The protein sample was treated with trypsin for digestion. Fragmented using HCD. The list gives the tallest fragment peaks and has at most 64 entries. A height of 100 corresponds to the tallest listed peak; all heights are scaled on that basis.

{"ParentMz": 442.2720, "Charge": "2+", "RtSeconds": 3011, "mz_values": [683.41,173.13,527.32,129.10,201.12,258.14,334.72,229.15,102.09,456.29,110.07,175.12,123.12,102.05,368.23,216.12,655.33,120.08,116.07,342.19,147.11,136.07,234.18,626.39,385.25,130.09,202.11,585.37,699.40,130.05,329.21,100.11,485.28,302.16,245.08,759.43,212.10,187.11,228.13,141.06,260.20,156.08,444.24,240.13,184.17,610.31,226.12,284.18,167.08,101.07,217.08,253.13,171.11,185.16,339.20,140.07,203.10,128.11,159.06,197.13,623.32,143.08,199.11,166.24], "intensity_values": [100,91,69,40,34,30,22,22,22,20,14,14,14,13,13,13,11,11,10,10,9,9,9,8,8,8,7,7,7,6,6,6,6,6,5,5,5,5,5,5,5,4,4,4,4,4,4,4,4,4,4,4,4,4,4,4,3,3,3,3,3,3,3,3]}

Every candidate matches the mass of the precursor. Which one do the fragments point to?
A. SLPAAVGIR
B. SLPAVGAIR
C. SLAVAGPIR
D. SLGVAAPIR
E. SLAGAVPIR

D
How many b and y ions does each candidate match? 3 for A, 3 for B, 4 for C, 8 for D and 4 for E.

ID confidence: secure
Fragment annotation:
- int(AA), 143.08
- int(LG), 171.11
- a2, 173.13
- y1, 175.12
- b2, 201.12
- int(GVA), 228.13
- b3-H2O, 240.13
- b3, 258.14
- b4-H2O, 339.20
- y3-NH3, 368.23
- y3, 385.25
- y4, 456.29
- y5, 527.32
- y6, 626.39
- y7, 683.41